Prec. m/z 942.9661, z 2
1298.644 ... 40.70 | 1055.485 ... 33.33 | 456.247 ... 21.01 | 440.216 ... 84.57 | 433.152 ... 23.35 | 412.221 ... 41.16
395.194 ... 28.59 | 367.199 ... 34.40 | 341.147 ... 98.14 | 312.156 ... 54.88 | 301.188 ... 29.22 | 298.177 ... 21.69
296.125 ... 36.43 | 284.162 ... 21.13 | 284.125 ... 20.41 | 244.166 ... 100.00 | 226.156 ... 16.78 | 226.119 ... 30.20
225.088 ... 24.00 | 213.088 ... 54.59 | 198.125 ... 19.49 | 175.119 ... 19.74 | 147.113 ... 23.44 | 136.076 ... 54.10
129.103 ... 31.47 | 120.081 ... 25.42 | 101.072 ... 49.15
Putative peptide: GQPGVM(ox)GFPGPKGNDGAPGK picked at isotope +1 [50%]
Precursor neutral mass: 1883.918 Da (M+1 peak)
Peak labels: 101.07 = imm. Q | 120.08 = imm. F | 129.10 = y1-H2O | 147.11 = y1 | 284.16 = y3-NH3 | 301.19 = y3 | 412.22 = y5-NH3 | 1298.64 = y14

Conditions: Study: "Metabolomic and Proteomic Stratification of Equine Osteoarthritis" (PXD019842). The specimen is from Equus caballus. Cleavage enzyme: trypsin. Instrument of acquisition: Q Exactive.